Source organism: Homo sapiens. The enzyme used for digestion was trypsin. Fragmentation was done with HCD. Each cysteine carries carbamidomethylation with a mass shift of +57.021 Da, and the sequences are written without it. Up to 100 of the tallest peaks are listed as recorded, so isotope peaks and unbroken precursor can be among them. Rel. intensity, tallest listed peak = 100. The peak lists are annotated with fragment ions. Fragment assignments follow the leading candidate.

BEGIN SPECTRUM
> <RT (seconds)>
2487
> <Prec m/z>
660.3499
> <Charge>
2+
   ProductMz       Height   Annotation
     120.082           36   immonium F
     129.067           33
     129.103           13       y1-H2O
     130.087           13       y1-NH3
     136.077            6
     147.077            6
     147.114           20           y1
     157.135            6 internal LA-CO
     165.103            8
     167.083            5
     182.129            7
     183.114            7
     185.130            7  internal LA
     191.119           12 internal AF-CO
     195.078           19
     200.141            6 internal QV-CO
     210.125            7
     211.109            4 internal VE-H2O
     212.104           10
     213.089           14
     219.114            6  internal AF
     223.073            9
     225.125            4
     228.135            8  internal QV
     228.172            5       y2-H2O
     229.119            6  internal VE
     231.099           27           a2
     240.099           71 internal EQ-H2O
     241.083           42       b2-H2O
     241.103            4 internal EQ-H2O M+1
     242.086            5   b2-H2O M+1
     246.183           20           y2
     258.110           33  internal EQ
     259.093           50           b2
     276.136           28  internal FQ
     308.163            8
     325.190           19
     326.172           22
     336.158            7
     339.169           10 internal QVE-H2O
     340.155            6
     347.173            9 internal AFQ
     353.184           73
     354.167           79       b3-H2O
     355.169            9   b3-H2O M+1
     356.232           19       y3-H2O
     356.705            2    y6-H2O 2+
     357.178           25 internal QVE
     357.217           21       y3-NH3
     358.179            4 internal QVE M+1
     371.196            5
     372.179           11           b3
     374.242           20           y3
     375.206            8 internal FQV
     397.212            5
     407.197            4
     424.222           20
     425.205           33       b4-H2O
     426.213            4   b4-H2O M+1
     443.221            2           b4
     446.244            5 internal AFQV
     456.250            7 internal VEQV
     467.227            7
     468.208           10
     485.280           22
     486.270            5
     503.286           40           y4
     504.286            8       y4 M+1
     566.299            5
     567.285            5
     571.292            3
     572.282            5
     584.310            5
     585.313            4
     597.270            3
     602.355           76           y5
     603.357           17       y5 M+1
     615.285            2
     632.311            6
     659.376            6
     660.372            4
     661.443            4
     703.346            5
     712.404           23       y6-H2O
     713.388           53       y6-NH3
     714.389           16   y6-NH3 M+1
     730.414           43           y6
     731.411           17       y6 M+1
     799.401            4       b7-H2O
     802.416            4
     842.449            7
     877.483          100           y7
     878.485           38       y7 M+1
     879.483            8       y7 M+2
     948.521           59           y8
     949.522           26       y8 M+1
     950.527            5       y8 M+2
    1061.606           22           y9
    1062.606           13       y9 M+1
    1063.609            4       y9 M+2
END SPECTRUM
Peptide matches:
1. EQ(deam)LAFQVEQVK: 0.95
Modified residues: deamidation on Q2
Elemental formula: C59H94N14O20
Precursor error: +6.3 ppm
Matched intensity: 75%
Backbone bonds with an ion: 9 of 10
Protein: Huntingtin-interacting protein 1-related protein (HIP1R, O75146)
Protein positions: 490-500
Observed mass: 1318.685 Da
Order not shown by the fragments: E1-Q2